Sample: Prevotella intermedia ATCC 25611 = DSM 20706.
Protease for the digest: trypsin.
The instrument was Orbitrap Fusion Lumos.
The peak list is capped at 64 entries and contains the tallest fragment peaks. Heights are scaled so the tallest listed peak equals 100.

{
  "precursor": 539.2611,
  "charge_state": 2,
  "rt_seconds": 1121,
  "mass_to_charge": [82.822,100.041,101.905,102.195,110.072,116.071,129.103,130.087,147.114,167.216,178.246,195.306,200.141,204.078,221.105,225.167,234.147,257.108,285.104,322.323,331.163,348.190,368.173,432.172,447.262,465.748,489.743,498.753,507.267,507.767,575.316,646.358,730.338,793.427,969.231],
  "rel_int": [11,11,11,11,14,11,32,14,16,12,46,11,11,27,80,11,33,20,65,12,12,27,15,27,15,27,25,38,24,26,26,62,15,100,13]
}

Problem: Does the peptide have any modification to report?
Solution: Yes. What should be reported: oxidation on M1.

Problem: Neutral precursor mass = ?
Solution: 1076.508 Da; that is (m/z − 1.00728) times 2.

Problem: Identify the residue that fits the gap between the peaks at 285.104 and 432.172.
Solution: The spacing comes out at 147.068. That corresponds to phenylalanine (F), residue mass 147.068.

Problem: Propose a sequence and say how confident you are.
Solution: M[Oxidation]HFAGAVNSK (prob. 0.99)

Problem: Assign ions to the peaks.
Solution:
- y1+, 147.114
- y2+, 234.147
- y3+, 348.190
- y4+, 447.262
- y6+, 575.316
- y7+, 646.358
- y8+, 793.427
- y9++, 465.748
- b2+, 285.104
- b3+, 432.172
- b7+, 730.338
- y1-H2O+, 129.103
- y1-NH3+, 130.087
- y3-NH3+, 331.163
- b2-CH4SO+, 221.105
- b3-CH4SO+, 368.173
- a2+, 257.108
- precursor-CH4SO++, 507.267
- imm H, 110.072
- precursor-CH4SO++ 13C, 507.767

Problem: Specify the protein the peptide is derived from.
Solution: Internalin (CTM50_06185, A0A2D3NB58), residues 37 to 46 (other genes whose proteins hold it: 13).

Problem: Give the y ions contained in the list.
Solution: y1, y2, y3, y4, y6, y7, y8 and y9.